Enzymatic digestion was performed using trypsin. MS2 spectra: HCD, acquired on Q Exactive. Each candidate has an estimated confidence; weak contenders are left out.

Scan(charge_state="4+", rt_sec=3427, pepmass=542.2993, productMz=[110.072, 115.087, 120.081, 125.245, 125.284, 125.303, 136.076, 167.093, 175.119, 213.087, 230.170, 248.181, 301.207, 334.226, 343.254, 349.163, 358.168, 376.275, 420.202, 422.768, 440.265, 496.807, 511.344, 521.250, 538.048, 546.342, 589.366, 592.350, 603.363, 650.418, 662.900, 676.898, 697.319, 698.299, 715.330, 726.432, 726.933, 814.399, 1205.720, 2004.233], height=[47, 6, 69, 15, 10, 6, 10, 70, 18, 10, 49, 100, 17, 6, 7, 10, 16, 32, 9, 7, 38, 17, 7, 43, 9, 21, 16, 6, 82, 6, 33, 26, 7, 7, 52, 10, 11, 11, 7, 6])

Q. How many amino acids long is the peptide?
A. The peptide has 16 residues.

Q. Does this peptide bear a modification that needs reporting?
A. Yes. What should be reported: a TMT 6/10/11-plex tag on the N-terminus and carbamidomethylation on H12.

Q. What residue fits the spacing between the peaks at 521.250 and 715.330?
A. The gap equals 194.080 and corresponds to histidine (H) with carbamidomethylation, which has a residue mass of 194.080.

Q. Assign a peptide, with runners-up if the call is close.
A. {"[TMT6plex]-APIRPDIVNFVH[Carbamidomethyl]TNMR": "90%"}

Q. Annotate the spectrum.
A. 110.072 = H immonium, 120.081 = F immonium, 175.119 = y1, 213.087 = internal PD, 230.170 = intact tag, 301.207 = b1, 334.226 = b4^2, 349.163 = y5-H2O^2, 358.168 = y5^2, 420.202 = y3, 440.265 = b6^2, 496.807 = b7^2, 511.344 = b3, 521.250 = y4, 538.048 = precursor-NH3^4, 546.342 = b8^2, 603.363 = b9^2, 650.418 = b4-NH3, 676.898 = b10^2, 697.319 = y5-H2O, 698.299 = y5-NH3, 715.330 = y5, 726.432 = b11^2, 726.933 = b11^2 13C, 814.399 = y6, 1205.720 = b9

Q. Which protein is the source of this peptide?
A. Ribosomal protein L4 (RPL4, A0A8C4Z9R6), residues 37 to 52.